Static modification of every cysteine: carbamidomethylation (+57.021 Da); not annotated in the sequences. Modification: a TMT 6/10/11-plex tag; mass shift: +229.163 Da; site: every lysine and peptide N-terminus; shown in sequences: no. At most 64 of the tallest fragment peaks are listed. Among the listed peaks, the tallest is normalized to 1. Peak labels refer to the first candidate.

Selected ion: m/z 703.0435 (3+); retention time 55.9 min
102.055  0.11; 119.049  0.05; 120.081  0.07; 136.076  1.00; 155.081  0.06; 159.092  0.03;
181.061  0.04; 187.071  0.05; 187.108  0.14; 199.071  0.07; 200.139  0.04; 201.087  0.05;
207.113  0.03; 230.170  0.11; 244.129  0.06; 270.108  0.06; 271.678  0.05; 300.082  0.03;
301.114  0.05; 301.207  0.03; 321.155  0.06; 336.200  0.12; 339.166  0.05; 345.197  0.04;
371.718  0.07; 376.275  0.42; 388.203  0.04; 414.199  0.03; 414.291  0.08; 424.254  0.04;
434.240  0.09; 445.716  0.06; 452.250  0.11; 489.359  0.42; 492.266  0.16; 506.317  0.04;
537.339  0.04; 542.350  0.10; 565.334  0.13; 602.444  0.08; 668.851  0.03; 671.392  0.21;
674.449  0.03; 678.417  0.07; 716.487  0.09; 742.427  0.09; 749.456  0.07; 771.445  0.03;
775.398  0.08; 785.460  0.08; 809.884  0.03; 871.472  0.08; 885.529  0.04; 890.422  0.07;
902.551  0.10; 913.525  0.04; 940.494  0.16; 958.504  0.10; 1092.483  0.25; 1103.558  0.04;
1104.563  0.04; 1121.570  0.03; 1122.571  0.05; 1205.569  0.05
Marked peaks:
* 489.359 = y2
* 376.275 = y1
* 1092.483 = b7
* 492.266 = b2
* 230.170 = tag ion
* 102.055 = E immonium
* 902.551 = y6
* 716.487 = y4
* 775.398 = b4
* 602.444 = y3
* 890.422 = b5
* 120.081 = F immonium
* 301.114 = int(GEN)
* 1205.569 = b8
* 885.529 = y6-NH3
* 345.197 = b1
* 414.199 = int(IGEN)
* 159.092 = W immonium
Putative IDs:
  DFPWDSDIGENLLK	almost certain, 99%
Modified residues: only the fixed ones
Chemical formula: C91[13C]8H149N19[15N]2O29
Calculated mass: 2106.1039 Da
Intensity explained: 36%
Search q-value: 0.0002
Observed mass: 2106.109 Da
Residues whose order the peaks leave open: P3-W4, S6-D7, G9-E10

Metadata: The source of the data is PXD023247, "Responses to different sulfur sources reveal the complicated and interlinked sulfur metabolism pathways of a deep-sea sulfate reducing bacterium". The sample was taken from Oceanidesulfovibrio marinus. Experimental condition: run type: fraction series; strain: CS1; material: cells. Proteins were cut into peptides with trypsin. Instrument and fragmentation method: Q Exactive Plus, HCD.